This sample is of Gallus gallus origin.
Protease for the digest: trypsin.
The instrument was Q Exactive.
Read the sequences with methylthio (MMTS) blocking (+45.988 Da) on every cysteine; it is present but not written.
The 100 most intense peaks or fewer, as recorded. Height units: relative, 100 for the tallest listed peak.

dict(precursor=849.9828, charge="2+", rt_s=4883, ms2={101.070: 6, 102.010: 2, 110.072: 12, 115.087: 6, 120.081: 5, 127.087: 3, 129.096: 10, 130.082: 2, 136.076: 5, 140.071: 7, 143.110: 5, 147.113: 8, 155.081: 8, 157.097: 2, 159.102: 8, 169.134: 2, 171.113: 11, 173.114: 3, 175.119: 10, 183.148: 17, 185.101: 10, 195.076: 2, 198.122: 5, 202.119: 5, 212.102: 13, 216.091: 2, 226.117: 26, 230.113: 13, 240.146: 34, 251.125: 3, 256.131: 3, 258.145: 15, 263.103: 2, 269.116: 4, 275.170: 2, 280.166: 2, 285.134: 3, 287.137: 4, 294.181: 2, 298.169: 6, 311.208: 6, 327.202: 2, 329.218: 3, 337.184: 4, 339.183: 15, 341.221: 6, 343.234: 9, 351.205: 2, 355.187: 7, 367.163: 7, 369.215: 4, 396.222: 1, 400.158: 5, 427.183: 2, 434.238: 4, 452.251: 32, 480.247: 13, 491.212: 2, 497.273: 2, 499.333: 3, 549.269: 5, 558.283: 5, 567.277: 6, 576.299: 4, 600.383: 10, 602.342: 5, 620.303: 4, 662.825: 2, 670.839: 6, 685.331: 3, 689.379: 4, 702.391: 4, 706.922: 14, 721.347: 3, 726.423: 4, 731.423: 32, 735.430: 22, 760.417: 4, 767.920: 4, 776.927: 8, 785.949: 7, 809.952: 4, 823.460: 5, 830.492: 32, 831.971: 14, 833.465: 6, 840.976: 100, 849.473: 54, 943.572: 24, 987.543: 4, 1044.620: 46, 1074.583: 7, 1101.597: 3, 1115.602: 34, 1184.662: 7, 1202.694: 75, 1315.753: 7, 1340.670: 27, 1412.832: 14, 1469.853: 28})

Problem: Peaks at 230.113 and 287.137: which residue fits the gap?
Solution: The step is 57.024; glycine (G) has residue mass 57.021 and matches it.

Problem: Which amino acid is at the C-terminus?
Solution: Lysine, K.

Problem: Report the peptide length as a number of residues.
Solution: Residue count: 16.

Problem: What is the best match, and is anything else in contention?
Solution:
1. QTGPISATLVMTRPVK | high

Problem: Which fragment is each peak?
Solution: 101.070 = a1+ | 127.087 = internal-GP-CO | 147.113 = y1+ | 155.081 = internal-GP | 202.119 = a2+ | 212.102 = b2-H2O+ | 230.113 = b2+ | 256.131 = internal-TGP | 287.137 = b3+ | 343.234 = y3+ | 367.163 = b4-NH3+ | 369.215 = internal-TGPI | 480.247 = b5-NH3+ | 497.273 = b5+ | 499.333 = y4+ | 567.277 = b6-NH3+ | 600.383 = y5+ | 706.922 = y13++ | 726.423 = y14-H2O++ | 731.423 = y6+ | 735.430 = y14++ | 767.920 = b15-H2O++ | 776.927 = b15++ | 785.949 = y15++ | 830.492 = y7+ | 840.976 = p-H2O++ | 943.572 = y8+ | 1044.620 = y9+ | 1202.694 = y11+ | 1412.832 = y13+ | 1469.853 = y14+
Likely interfering peptide: VASVPQPEEALSDVQK (2+, m/z 848.94): 171.113 = b2+ | 258.145 = b3+ | 275.170 = y2+ | 576.299 = y5+ | 689.379 = y6+ | 760.417 = y7+ | 1340.670 = y12+